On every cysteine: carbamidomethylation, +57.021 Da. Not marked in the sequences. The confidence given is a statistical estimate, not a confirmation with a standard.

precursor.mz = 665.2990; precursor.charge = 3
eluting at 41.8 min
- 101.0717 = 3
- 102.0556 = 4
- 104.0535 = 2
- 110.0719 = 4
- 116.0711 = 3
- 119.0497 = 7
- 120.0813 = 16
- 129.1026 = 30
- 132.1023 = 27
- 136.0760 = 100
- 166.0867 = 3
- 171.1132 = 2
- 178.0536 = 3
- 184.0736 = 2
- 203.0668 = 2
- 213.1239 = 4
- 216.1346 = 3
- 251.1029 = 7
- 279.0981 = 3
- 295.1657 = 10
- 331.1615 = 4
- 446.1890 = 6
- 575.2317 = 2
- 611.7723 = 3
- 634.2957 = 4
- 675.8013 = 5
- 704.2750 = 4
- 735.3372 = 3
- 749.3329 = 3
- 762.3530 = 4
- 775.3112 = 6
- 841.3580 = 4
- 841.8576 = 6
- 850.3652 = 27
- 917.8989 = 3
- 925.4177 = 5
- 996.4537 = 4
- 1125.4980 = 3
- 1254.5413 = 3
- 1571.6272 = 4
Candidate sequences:
#1 KSDDEEAYQRQFSDYL 99%
Bond coverage: 11 of 15
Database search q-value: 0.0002
Order not fixed by the main ion series: K1-S2, Y8-R10, S13-D14
Fragment annotation:
y1 132.1023
y2 295.1657
b2 216.1346
b3 331.1615
b3^2 166.0867
b4 446.1890
b5 575.2317
b6 704.2750
b7 775.3112
b10^2 611.7723
b11^2 675.8013
b12^2 749.3329
b14^2 850.3652
b14-H2O^2 841.3580
b14-NH3^2 841.8576
int. SD 203.0668
int. DY-CO 251.1029
int. DY 279.0981
Imm-Q 101.0717
Imm-E 102.0556
Imm-F 120.0813
Imm-Y 136.0760

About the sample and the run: The sample analysed here came from Macrostomum lignano. Sample conditions: strain: DV1; material: tail tissue; extract: deglycosylated. Digestion protease: Lys-N. Fragment spectra were generated by HCD and measured on Q Exactive.